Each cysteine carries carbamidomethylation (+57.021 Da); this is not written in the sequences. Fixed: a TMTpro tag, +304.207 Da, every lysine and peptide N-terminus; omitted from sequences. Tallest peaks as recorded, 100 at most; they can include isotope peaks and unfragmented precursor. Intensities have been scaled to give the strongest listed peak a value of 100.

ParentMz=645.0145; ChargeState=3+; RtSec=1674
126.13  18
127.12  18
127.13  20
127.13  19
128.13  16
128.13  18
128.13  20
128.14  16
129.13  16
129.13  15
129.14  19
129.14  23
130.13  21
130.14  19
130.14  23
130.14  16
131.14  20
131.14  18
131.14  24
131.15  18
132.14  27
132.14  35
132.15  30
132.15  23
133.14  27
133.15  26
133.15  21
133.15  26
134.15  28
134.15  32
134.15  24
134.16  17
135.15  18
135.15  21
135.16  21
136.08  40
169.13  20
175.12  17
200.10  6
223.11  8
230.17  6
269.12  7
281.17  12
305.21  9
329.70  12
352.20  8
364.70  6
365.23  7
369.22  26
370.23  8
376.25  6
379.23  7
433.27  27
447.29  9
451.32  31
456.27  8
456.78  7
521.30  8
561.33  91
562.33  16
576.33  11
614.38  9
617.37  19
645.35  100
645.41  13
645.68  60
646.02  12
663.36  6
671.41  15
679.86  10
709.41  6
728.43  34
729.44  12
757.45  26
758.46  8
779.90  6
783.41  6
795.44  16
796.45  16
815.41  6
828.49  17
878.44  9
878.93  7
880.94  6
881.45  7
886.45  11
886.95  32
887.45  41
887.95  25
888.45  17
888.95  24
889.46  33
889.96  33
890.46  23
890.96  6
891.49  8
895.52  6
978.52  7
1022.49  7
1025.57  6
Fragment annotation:
126.13  reporter ion
127.12  reporter ion
127.13  reporter ion
127.13  reporter ion
128.13  reporter ion
128.13  reporter ion
128.13  reporter ion
128.14  reporter ion
129.13  reporter ion
129.13  reporter ion
129.14  reporter ion
129.14  reporter ion
130.13  reporter ion
130.14  reporter ion
130.14  reporter ion
130.14  reporter ion
131.14  reporter ion
131.14  reporter ion
131.14  reporter ion
131.15  reporter ion
132.14  reporter ion
132.14  reporter ion
132.15  reporter ion
132.15  reporter ion
133.14  reporter ion
133.15  reporter ion
133.15  reporter ion
133.15  reporter ion
134.15  reporter ion
134.15  reporter ion
134.15  reporter ion
134.16  reporter ion
135.15  reporter ion
135.15  reporter ion
135.16  reporter ion
175.12  y1
305.21  cleaved tag
352.20  y3-NH3
369.22  y3
370.23  y3 iso1
376.25  b1
447.29  b2
456.27  y8^2
456.78  y8^2 iso1
576.33  b3
663.36  b4
795.44  y7-NH3
796.45  y7-NH3 iso1
1022.49  b7
Ranked matches:
1) AAESTEEVSSLRPPR (very strong)
Monoisotopic mass: 1932.0237 Da; Mass error: -1.1 ppm; Cleavages seen: 7 of 14; Neutral mass: 1932.022 Da

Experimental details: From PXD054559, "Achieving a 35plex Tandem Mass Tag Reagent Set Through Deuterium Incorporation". Sample organism: Homo sapiens. The peptides result from digestion with trypsin. Fragmentation mode: HCD.